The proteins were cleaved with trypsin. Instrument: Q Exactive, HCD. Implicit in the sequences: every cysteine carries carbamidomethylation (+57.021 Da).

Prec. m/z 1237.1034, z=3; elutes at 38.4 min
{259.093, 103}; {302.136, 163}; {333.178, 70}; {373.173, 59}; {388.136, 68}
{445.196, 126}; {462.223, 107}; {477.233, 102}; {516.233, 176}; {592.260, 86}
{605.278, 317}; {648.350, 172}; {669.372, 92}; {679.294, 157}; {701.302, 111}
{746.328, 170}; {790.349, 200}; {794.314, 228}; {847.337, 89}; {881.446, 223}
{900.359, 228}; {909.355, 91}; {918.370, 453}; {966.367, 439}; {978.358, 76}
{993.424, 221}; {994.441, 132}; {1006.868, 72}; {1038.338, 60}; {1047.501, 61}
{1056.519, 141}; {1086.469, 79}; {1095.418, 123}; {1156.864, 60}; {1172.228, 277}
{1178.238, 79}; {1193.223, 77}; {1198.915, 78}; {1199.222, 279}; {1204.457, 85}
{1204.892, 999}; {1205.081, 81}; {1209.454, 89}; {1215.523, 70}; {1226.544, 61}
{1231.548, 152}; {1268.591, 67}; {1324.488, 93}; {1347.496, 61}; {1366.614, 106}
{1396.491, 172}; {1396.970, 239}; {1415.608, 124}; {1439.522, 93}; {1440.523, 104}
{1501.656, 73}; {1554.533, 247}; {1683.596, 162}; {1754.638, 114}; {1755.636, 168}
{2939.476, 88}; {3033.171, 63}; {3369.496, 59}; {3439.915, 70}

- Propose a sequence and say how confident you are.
  EEEESKDAPAES[Phospho]DAEEEAEDDDNEGDDSDNESK
Match probability: 0.99

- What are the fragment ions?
  b2: 259.093
b3: 388.136
y4: 477.233
y5: 592.260
y6: 679.294
y7: 794.314
b7: 847.337
b8-H2O: 900.359
y8: 909.355
b8: 918.370
y9: 966.367
b17++: 978.358
y18++: 1006.868
b10: 1086.469
y10: 1095.418
y22-H3PO4++: 1198.915
prec-H3PO4+++: 1204.457
y11: 1209.454
b11: 1215.523
y12: 1324.488
y25-H3PO4++: 1347.496
y25++: 1396.491
y13: 1439.522
y27-H3PO4++: 1440.523
y14: 1554.533
y15: 1683.596
y16: 1754.638
y16 iso1: 1755.636

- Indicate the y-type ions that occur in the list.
  y4, y5, y6, y7, y8, y9, y10, y11, y12, y13, y14, y15, y16, y18 and y25.

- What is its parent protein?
  Calreticulin-1 (CRT1, O04151), residues 370 to 402; it is shared, with other genes numbering 4.

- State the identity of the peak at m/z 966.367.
  At m/z 966.367: y9, corresponding to the last 9 residues (GDDSDNESK), charge 1+.